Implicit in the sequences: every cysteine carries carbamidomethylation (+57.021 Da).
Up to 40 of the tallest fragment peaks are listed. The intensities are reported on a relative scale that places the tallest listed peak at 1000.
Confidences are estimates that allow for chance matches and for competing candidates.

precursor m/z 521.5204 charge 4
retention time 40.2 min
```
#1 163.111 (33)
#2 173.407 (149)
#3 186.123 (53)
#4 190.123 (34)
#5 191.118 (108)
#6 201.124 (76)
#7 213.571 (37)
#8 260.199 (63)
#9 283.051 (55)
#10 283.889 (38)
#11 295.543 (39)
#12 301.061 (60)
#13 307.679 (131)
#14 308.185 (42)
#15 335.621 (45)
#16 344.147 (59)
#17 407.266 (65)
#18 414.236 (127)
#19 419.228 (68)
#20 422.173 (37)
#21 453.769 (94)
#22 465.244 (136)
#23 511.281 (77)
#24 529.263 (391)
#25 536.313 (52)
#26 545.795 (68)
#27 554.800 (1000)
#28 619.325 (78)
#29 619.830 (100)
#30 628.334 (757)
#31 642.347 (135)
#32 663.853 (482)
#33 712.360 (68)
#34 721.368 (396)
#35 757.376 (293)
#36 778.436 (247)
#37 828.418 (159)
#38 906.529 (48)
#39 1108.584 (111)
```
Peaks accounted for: 260.199 y2 +LK, 407.266 y3 +F, 536.313 y4 +E, 778.436 y6 +IE, 906.529 y7 +K, 453.769 y7^2, 511.281 y8^2 +N[Deamidated], 1108.584 y9 +S, 554.800 y9^2, 628.334 y10^2 +F, 419.228 y10^3, 663.853 y11^2 +A, 721.368 y12^2 +D, 186.123 b2 +GK, 414.236 b4 +Q[Deamidated]V, 529.263 b5 +D, 642.347 b6 +L, 757.376 b7 +D, 828.418 b8 +A, 545.795 y9-H2O^2, 619.325 y10-H2O^2, 619.830 y10-NH3^2, 712.360 y12-H2O^2, 344.147 Q[Deamidated]VD internal
Top hit: GKQ[Deamidated]VDLDAFSN[Deamidated]KIEEFLK (prob. 95%)
Mods: deamidation on Q3 and deamidation on N11
Monoisotopic mass: 2082.0521 Da
Cleavages seen: 13 of 17
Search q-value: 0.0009
Order not shown by the fragments: G1-K2, Q3-V4, I13-E14, L17-K18

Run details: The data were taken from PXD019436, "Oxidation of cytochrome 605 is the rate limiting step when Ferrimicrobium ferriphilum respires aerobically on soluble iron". Material from Ferrimicrobium acidiphilum DSM 19497 was analysed. Protein cleavage by trypsin. Note that the data were acquired on Orbitrap Fusion with HCD fragmentation.